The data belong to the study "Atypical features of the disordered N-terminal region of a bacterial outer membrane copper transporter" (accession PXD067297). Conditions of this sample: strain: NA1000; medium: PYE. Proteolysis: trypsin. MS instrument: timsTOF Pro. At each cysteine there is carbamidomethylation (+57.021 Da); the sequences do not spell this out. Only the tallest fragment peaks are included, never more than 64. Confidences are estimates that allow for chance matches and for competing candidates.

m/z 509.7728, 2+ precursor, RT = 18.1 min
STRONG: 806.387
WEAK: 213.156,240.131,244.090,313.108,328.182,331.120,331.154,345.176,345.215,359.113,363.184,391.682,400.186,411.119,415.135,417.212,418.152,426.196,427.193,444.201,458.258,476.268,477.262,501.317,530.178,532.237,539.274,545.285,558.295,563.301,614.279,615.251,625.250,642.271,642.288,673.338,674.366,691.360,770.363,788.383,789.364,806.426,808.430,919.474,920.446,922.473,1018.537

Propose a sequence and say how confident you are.
VIDQSISEK (confidence 99%)

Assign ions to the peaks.
363.18 [y3 +SEK] | 476.27 [y4 +I] | 563.30 [y5 +S] | 691.36 [y6 +Q] | 806.39 [y7 +D] | 919.47 [y8 +I] | 213.16 [b2 +VI] | 328.18 [b3 +D] | 345.18 [y3-18] | 458.26 [y4-18] | 545.29 [y5-18] | 673.34 [y6-18] | 788.38 [y7-18] | 789.36 [y7-17] | 1018.54 [parent] | 244.09 [DQ internal]

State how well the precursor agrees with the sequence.
By calculation the m/z is 509.7744, which means an error of -3.1 ppm.

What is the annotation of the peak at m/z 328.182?
m/z 328.182 corresponds to b3, i.e. the first 3 residues (VID), charge 1+.

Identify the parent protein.
Glutamate dehydrogenase/leucine dehydrogenase (CCNA_02164, A0A0H3CBC2), residues 325 to 333.